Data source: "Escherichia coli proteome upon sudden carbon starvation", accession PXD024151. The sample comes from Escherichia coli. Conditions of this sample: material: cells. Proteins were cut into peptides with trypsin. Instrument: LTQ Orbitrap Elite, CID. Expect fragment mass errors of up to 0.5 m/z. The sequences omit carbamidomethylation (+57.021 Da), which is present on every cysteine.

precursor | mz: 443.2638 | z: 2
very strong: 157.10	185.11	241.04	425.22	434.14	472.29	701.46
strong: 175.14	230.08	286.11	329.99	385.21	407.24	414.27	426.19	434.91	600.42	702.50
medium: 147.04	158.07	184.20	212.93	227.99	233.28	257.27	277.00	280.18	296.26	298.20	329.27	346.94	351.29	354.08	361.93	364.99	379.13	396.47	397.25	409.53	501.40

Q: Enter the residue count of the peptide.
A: The peptide has 8 residues.

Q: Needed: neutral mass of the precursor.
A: Applying (m/z − 1.00728) × 2 yields 884.513 Da.

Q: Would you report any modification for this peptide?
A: No.

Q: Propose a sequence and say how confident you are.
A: ALTQSPLR
Certainty: 99%
Runners-up: n/a

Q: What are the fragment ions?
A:
mz,ion
175.14,y1
385.21,y3
472.29,y4
600.42,y5
701.46,y6
351.29,y6^2+
185.11,b2
286.11,b3
414.27,b4
501.40,b5
397.25,b4-17
157.10,a2 or y1-18
434.14,p-18^2+
702.50,y6 isotope

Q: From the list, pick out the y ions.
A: y1, y3, y4, y5 and y6.

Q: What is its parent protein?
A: Lipopolysaccharide glucosyltransferase WaaG (waaG, P25740), residues 334 to 341.